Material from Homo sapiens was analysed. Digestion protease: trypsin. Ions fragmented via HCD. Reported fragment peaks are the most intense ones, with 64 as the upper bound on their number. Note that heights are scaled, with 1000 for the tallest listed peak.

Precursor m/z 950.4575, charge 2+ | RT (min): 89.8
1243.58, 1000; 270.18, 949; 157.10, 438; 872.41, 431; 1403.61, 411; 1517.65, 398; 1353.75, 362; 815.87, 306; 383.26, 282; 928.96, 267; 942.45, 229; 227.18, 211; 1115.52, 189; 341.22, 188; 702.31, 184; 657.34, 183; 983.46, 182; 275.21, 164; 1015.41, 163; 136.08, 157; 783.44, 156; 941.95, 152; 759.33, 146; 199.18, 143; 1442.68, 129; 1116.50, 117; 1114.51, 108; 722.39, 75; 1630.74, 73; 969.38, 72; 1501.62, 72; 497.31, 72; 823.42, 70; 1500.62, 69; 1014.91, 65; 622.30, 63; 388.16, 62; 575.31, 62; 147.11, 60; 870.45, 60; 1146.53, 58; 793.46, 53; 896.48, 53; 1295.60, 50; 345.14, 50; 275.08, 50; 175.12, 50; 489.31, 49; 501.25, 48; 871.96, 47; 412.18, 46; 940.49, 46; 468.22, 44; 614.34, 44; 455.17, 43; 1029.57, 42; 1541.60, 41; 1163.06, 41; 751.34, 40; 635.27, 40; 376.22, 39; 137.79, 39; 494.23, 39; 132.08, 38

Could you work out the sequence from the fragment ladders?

With m/z 950.4575 and charge 2+, the precursor has a neutral mass of 1898.900 Da.

y-ion ladder, read starting at the C-terminus, from H2O plus a proton (19.018):
y1 147.11: +128.09 = K
y2 275.21: +128.10 = K
y? 575.31: +300.10 = a gap that this step does not resolve
y? 722.39: +147.08 = F
y? 823.42: +101.03 = T
y? 983.46: +160.04 = C(+57.02)
y? 1146.53: +163.07 = Y
y? 1243.58: +97.05 = P
y? 1403.61: +160.03 = C(+57.02)
y? 1517.65: +114.04 = N
y? 1630.74: +113.09 = L/I
Difference between MH+ and the last y ion: 269.17 = possibly L/I + R (order not shown)

b ions read from the N-terminal end; the starting point is a proton (1.007):
b? 157.10: +156.09 = possibly R, or G + V (order not shown)
b? 270.18: +113.08 = L/I
b? 383.26: +113.08 = L/I
b? 497.31: +114.05 = N
b? 657.34: +160.03 = C(+57.02)

The steps fix (156.09 Da)LLNC(+57.02)PYC(+57.02)TF(300.10 Da)KK, where a mass stands for residues that they leave open. Read L as L or I.

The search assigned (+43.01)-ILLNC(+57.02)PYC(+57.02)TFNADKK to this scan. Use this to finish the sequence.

The gap of 156.09 is (+43.01)-I, calculated 156.090.
The gap of 300.10 is NAD, calculated 300.107.
The whole peptide comes to 1898.902 Da, against 1898.900 measured.

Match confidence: 99%
Peak labels: 136.08 is imm Y; 147.11 is y1; 157.10 is b1; 199.18 is int LL-CO; 227.18 is int LL; 270.18 is b2; 275.08 is int NC(+57.02); 275.21 is y2; 341.22 is int LLN; 383.26 is b3; 388.16 is int LNC(+57.02); 497.31 is b4; 575.31 is y5; 622.30 is y10++; 657.34 is b5; 702.31 is y11++; 722.39 is y6; 759.33 is y12++; 815.87 is y13++; 823.42 is y7; 872.41 is y14++; 941.95 is parent-NH3++; 942.45 is parent-NH3++ isotope; 983.46 is y8; 1146.53 is y9; 1243.58 is y10; 1403.61 is y11; 1500.62 is y12-NH3; 1501.62 is y12-NH3 isotope; 1517.65 is y12; 1630.74 is y13